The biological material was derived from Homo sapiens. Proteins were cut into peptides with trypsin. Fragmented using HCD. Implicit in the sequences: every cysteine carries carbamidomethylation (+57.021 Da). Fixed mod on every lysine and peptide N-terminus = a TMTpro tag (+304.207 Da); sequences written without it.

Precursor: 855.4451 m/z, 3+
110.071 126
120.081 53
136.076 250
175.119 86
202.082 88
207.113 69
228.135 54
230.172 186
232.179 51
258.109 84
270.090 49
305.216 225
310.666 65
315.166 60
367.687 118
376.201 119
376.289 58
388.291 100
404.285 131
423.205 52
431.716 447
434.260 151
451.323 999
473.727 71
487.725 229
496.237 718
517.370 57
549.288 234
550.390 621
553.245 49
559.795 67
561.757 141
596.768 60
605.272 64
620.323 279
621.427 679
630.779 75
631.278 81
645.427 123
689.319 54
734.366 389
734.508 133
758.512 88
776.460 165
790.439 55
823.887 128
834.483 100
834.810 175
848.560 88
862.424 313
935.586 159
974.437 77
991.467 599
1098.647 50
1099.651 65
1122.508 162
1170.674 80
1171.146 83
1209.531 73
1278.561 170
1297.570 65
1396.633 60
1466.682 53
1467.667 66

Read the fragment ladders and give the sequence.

Charge 3+ and m/z 855.4451 put the neutral mass of the precursor at 2563.313 Da.

y series | from C-terminus | start H2O + H+ (19.018):
y1 451.323: +432.305 = K(+304.21)
y2 550.390: +99.067 = V
y3 621.427: +71.037 = A
y4 734.508: +113.081 = L/I
y5 848.560: +114.052 = N
y6 935.586: +87.026 = S
y7 1098.647: +163.061 = Y
Final y -> MH+: 1465.67 = a gap, not read here

b series | from N-terminus | start H+ (1.007):
b1 434.260: +433.253 = E with the terminal +304.21
b2 549.288: +115.028 = D
b3 620.323: +71.035 = A
b4 734.366: +114.043 = N
b5 862.424: +128.058 = Q
b6 991.467: +129.043 = E
b7 1122.508: +131.041 = M
b8 1209.531: +87.023 = S
b ion 1466.682: +257.151 = a gap, perhaps R + T

From these steps alone: EDANQEMS<gap 257.151>YSNLAVK. Each L may be isoleucine.

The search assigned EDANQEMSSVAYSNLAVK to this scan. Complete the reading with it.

Gap 257.151 -> SVA (257.138)
Total: 2563.309 Da calculated, 2563.313 Da from the precursor.

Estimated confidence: confident, 99%
Identified fragments:
- 136.08: Imm-Y
- 202.08: int. SN
- 228.14: int. NL
- 258.11: int. QE
- 305.22: tag ion
- 315.17: int. SNL
- 434.26: b1
- 451.32: y1
- 549.29: b2
- 550.39: y2
- 620.32: b3
- 621.43: y3
- 734.37: b4
- 734.51: y4
- 848.56: y5
- 862.42: b5
- 935.59: y6
- 974.44: b6-NH3
- 991.47: b6
- 1098.65: y7
- 1099.65: y7 13C
- 1122.51: b7
- 1209.53: b8
- 1278.56: b9-H2O
- 1466.68: b11